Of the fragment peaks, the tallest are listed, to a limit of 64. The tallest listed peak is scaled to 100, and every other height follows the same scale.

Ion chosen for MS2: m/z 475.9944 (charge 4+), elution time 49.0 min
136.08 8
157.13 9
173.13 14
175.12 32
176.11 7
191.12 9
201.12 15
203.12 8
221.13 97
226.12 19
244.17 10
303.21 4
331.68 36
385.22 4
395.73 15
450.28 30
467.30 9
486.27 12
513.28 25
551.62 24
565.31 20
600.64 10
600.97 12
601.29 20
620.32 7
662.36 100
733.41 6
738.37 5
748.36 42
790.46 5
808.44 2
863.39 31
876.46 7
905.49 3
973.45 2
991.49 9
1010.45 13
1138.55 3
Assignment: TFDIRTDFDKPDFKR
Match confidence: secure, 99%
Competing matches: -
Precursor error: +0.3 ppm
Cleavages seen: 10 of 14
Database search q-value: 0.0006
Source protein: S1 RNA-binding domain-containing protein 1 (Srbd1, Q497V5)
Protein positions: 881-895
Species: Mus musculus
Neutral mass: 1899.948 Da
Assigned peaks:
y(1): 175.12
y(2): 303.21
y(3): 450.28
y(4): 565.31
y(5): 662.36
y(5) 2+: 331.68
y(6): 790.46
y(6) 2+: 395.73
y(7): 905.49
y(12) 3+: 513.28
y(13) 3+: 551.62
y(14) 3+: 600.64
a(2): 221.13
int DIR: 385.22
int DIRT: 486.27
y(14) 3+ iso1: 600.97

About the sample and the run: Sample origin: Mus musculus. The sample: material: nuclear extract; extract: GFP-trap immunoprecipitate. The peptides come from proteins digested with trypsin. These are HCD spectra acquired on Q Exactive HF-X.